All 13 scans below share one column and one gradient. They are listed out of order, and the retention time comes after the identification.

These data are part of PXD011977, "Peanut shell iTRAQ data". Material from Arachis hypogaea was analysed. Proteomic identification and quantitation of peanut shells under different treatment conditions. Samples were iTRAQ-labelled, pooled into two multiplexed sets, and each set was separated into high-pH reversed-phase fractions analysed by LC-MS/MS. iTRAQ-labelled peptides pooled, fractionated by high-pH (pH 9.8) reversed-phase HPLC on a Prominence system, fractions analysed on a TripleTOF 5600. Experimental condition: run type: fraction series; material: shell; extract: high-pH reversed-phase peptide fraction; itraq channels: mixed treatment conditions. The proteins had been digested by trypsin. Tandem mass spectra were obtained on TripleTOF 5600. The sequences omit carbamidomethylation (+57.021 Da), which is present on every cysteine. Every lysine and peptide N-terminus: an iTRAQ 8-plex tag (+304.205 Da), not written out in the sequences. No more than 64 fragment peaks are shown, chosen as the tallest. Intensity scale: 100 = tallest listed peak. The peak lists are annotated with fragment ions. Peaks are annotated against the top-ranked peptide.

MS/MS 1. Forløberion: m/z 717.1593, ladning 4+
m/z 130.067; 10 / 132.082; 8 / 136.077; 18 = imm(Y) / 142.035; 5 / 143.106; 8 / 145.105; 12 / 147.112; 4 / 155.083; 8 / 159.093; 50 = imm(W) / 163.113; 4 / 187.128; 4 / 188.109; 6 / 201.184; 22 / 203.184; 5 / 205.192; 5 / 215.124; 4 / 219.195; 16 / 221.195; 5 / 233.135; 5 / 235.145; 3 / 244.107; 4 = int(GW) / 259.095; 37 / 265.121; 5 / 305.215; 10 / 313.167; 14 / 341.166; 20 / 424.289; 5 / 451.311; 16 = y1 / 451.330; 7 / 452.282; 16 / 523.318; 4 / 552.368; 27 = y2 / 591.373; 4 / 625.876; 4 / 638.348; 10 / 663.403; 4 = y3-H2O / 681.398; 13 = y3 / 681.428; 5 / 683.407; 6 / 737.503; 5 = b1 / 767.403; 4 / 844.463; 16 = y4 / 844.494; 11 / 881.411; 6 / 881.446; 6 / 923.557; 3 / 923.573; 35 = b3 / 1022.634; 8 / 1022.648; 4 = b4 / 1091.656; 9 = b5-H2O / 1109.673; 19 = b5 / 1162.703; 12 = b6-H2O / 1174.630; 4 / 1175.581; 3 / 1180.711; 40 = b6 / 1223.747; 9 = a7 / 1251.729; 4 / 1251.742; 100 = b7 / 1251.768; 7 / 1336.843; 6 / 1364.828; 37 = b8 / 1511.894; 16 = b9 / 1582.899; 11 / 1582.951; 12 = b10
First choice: KADVSAAIFAPGWVYETK
Reliability: 0.99
Could also be: none in contention
Recorded at 33.6 min

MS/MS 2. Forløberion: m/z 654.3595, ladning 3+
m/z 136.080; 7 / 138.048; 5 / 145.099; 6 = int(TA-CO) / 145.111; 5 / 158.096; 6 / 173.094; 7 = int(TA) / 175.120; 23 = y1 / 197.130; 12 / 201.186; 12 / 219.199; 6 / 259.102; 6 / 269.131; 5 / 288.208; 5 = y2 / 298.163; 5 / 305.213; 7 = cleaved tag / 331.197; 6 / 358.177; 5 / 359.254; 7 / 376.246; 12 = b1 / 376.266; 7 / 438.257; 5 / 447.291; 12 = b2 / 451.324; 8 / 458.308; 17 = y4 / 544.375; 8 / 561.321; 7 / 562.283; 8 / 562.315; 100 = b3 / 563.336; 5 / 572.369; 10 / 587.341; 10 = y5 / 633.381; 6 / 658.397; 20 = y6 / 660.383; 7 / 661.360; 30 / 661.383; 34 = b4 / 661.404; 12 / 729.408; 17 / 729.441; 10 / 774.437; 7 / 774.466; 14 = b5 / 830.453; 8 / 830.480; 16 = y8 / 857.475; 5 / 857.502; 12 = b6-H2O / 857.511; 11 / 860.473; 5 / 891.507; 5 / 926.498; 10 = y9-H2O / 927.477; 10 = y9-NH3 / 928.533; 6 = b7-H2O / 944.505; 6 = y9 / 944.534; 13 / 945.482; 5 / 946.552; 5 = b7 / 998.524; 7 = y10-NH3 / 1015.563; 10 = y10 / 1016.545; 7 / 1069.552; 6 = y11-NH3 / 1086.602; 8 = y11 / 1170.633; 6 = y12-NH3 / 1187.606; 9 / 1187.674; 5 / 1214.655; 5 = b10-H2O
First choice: AADVITAANTAAEVALR
Reliability: 0.99
Could also be: none in contention
Recorded at 50.3 min

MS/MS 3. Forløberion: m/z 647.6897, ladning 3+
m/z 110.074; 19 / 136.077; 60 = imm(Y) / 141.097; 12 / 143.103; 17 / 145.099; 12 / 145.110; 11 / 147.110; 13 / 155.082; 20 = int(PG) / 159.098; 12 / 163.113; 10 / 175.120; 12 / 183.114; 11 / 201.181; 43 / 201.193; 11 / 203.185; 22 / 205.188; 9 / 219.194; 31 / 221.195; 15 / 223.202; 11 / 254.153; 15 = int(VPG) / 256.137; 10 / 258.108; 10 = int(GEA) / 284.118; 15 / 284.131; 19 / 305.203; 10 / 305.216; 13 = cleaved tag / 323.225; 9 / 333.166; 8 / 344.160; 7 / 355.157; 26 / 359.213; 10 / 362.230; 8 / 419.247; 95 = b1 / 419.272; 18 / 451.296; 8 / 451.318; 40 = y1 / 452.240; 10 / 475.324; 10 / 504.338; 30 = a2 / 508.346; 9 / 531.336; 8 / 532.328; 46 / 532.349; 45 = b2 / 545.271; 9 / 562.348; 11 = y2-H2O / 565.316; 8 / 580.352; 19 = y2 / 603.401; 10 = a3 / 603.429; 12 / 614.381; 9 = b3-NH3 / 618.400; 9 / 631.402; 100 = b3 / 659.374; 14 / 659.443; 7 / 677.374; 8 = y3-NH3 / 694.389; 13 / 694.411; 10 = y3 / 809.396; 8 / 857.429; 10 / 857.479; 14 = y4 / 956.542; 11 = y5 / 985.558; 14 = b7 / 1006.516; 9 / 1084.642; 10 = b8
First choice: NLVPGEAVYNEK
Reliability: 0.99
Could also be: none in contention
Recorded at 17.0 min

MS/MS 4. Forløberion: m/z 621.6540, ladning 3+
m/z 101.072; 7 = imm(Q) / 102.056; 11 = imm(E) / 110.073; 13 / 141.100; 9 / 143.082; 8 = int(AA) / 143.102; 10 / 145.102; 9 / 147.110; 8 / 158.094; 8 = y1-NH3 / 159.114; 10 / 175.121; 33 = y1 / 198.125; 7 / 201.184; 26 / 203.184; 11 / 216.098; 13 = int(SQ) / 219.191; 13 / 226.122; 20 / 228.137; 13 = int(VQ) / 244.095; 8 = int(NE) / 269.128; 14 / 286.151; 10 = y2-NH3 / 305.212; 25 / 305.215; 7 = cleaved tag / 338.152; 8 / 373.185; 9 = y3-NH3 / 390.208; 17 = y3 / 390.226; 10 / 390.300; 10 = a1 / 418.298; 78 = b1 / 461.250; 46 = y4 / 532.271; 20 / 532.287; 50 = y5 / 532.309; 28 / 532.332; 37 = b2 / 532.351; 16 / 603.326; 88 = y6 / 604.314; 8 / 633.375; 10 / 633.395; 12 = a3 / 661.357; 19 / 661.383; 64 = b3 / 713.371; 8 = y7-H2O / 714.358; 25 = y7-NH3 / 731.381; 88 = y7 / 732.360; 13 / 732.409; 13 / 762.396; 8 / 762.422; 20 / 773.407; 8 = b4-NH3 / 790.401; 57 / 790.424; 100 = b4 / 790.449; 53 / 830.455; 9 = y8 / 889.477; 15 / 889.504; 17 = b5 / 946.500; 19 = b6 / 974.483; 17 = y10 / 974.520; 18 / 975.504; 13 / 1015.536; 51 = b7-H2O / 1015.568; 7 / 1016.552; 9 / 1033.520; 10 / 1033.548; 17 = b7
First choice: LNEEVGSVQAAASQR
Reliability: 0.99
Could also be: none in contention
Recorded at 19.4 min

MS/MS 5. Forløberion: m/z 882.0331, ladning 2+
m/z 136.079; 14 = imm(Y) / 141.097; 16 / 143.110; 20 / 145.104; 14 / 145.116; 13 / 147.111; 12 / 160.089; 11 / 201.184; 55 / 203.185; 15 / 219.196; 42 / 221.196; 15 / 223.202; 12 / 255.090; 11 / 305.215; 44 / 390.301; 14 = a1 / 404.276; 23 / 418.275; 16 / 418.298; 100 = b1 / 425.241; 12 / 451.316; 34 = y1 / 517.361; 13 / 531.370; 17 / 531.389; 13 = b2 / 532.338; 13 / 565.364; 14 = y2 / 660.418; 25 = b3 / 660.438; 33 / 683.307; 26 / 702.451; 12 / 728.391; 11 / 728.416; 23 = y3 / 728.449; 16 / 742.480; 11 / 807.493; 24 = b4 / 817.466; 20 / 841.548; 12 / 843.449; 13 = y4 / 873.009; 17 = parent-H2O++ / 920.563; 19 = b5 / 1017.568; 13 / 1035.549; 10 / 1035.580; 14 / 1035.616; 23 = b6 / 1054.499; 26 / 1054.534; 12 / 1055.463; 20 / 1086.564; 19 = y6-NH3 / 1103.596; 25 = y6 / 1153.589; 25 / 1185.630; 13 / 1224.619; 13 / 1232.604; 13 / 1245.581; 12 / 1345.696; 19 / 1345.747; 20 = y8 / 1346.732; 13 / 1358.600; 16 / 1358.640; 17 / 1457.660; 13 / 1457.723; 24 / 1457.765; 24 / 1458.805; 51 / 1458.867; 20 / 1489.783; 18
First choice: ILEFLDYNK
Reliability: 0.99
Could also be: none in contention
Recorded at 51.6 min

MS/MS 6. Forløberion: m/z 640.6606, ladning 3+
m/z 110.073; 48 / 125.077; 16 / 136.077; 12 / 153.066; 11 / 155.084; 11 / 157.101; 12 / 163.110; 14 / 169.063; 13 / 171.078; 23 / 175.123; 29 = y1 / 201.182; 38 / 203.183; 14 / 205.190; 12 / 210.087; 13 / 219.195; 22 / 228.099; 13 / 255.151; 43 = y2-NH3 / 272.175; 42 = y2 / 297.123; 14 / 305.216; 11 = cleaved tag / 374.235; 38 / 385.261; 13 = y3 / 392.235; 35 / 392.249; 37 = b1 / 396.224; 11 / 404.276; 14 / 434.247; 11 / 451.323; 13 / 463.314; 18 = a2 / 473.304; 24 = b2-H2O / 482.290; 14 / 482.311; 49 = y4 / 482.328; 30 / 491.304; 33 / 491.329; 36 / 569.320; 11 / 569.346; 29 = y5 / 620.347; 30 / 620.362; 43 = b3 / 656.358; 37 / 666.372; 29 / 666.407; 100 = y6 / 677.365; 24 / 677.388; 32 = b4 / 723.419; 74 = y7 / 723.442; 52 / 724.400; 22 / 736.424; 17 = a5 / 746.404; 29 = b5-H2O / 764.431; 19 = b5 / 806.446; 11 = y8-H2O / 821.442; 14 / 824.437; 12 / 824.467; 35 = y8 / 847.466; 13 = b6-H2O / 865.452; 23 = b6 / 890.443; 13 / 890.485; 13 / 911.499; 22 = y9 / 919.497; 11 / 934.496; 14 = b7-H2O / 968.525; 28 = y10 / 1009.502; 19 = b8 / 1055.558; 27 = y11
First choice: SVEGSTSGSTGPSPLPR
Reliability: 0.99
Could also be: none in contention
Recorded at 9.4 min

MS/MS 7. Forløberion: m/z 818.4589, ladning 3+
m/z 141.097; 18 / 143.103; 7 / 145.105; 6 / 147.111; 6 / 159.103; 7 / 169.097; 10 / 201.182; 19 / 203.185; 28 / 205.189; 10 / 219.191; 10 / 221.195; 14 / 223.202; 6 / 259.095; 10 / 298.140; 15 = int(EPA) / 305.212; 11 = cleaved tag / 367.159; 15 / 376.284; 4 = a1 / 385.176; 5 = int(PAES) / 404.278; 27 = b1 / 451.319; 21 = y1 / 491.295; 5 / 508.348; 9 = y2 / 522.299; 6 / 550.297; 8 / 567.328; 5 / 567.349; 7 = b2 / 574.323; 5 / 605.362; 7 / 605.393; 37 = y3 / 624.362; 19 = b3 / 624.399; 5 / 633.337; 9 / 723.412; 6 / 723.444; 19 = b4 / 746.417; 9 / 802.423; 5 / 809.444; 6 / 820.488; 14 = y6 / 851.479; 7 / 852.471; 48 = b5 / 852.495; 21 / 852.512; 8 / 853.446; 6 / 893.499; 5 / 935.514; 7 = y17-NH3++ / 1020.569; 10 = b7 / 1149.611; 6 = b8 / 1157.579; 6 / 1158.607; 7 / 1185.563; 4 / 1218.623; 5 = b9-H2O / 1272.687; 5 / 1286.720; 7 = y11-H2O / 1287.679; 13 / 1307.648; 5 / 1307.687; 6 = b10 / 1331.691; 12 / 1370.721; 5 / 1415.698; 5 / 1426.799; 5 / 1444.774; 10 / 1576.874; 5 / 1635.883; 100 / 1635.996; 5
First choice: VYGVEPAESAVLNGGTPGK
Reliability: 0.99
Could also be: none in contention
Recorded at 26.7 min

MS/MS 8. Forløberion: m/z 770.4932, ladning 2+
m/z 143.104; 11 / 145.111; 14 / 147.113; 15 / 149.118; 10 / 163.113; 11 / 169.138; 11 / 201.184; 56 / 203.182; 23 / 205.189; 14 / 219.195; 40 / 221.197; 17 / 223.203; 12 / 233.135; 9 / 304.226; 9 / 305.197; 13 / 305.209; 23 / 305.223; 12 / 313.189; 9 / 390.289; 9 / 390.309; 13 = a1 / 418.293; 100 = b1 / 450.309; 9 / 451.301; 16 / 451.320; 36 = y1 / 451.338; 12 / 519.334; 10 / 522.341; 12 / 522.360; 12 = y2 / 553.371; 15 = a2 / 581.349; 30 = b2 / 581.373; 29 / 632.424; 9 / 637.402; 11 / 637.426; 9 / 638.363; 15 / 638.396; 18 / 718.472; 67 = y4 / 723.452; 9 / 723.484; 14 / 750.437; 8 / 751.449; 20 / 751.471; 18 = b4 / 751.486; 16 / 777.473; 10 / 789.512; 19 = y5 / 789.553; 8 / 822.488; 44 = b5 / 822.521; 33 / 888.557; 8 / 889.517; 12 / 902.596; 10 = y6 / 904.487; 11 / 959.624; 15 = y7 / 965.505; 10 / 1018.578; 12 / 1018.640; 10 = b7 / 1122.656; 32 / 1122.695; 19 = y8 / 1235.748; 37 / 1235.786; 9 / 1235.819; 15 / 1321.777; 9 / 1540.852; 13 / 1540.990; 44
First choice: LYGLAPVAK
Reliability: 0.99
Could also be: none in contention
Recorded at 23.9 min

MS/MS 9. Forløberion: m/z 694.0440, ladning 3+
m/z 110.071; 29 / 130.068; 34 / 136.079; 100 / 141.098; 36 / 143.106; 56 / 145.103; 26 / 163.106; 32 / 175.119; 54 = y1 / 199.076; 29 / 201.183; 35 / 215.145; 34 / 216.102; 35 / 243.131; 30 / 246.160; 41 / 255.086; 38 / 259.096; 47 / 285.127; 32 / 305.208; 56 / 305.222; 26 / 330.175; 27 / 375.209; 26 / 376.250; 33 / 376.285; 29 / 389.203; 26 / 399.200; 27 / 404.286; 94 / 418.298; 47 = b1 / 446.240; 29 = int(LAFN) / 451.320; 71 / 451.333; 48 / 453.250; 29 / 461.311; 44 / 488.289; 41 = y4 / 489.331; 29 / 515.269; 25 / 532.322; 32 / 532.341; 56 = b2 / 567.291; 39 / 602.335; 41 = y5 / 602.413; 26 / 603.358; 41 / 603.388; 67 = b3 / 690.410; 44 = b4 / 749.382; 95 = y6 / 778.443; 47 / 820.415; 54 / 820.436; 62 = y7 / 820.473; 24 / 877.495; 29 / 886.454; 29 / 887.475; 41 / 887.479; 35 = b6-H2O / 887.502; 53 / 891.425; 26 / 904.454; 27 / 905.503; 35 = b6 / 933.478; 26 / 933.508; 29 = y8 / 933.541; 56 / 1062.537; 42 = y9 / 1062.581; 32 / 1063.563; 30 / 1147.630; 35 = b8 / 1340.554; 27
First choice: LNASQSLELAFNIAER
Reliability: 0.99
Could also be: none in contention
Recorded at 50.8 min

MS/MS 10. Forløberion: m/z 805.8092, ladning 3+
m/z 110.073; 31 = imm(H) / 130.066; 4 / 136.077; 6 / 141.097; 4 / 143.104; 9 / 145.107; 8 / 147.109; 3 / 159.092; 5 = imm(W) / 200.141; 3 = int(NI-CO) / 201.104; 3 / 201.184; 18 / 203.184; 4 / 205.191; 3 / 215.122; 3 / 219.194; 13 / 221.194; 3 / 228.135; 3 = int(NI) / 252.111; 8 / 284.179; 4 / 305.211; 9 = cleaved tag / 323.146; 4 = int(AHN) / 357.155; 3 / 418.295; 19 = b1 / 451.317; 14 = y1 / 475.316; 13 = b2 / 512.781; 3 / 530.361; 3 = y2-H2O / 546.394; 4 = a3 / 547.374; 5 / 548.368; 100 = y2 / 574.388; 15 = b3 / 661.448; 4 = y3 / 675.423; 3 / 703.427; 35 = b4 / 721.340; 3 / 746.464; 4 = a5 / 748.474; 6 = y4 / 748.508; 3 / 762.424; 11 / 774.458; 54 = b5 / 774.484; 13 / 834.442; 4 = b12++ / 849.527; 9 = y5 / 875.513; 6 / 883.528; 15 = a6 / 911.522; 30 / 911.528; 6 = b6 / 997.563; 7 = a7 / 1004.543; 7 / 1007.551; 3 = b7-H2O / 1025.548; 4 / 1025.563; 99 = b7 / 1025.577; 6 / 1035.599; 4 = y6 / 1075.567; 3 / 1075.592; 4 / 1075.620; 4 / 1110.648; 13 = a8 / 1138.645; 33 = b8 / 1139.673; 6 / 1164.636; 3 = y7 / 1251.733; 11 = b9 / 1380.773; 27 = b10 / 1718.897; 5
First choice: LGVEAHNIIEWTSIPK
Reliability: 0.99
Could also be: none in contention
Recorded at 40.1 min

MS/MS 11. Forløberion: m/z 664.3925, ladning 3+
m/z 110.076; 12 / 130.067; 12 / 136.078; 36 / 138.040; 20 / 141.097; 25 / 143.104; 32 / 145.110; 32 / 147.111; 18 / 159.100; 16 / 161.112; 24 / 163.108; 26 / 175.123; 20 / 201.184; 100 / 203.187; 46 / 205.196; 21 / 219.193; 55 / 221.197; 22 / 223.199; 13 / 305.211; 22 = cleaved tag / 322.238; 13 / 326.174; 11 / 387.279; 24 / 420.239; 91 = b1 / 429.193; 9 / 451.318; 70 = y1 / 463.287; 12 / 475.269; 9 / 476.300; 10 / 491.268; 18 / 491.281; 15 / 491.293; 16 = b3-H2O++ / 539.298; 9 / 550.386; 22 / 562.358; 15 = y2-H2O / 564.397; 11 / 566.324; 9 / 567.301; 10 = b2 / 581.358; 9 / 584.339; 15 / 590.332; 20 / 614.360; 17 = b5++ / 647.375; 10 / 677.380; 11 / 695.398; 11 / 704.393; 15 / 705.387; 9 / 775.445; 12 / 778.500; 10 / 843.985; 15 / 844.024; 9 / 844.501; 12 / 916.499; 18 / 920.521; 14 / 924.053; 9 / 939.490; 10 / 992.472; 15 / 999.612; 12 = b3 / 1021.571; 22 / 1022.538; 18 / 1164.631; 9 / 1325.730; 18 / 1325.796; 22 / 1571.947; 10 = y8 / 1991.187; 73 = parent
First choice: DFKVEALEK
Reliability: 0.95
Could also be: none in contention
Recorded at 16.9 min

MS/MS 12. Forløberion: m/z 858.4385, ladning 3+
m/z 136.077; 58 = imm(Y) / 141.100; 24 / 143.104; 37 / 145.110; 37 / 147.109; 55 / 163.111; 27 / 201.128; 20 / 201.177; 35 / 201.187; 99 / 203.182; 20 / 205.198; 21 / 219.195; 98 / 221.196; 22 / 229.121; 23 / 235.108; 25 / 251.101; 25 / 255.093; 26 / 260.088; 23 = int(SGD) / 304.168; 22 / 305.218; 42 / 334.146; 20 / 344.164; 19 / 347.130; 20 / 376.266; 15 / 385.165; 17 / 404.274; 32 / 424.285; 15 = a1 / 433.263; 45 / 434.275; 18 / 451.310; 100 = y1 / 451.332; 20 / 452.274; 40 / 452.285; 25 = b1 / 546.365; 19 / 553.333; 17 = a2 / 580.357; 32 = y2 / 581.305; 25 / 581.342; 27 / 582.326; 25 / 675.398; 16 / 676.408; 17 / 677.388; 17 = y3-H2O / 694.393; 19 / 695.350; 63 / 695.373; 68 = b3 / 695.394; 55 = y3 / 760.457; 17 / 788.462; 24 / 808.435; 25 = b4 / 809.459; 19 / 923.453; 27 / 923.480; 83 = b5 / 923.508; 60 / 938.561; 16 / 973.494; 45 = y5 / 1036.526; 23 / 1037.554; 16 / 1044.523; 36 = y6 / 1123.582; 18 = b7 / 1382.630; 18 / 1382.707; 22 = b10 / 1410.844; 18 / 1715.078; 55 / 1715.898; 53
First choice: FENIDLSSGDFADYDEK
Reliability: 0.99
Could also be: none in contention
Recorded at 37.5 min

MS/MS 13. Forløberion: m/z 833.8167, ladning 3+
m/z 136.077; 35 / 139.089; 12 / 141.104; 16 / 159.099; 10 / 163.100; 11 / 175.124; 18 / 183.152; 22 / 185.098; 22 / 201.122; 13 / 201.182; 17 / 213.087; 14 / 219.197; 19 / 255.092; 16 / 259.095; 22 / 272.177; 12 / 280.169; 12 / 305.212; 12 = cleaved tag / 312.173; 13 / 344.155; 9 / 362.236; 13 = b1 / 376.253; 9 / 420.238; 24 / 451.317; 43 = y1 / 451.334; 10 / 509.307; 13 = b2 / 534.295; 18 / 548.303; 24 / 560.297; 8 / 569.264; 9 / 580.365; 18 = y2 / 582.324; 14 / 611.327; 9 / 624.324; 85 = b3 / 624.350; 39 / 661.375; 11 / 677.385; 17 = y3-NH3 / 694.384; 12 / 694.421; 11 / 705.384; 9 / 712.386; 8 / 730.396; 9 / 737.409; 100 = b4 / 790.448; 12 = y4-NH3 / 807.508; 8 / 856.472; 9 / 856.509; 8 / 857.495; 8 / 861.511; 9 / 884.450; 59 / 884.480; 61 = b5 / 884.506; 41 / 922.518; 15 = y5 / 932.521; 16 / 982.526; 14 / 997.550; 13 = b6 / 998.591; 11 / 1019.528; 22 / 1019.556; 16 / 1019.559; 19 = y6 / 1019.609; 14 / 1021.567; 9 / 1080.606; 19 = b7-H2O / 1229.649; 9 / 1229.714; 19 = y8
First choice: GFDLFITTAPIPDLNEK
Reliability: 0.99
Could also be: none in contention
Recorded at 51.9 min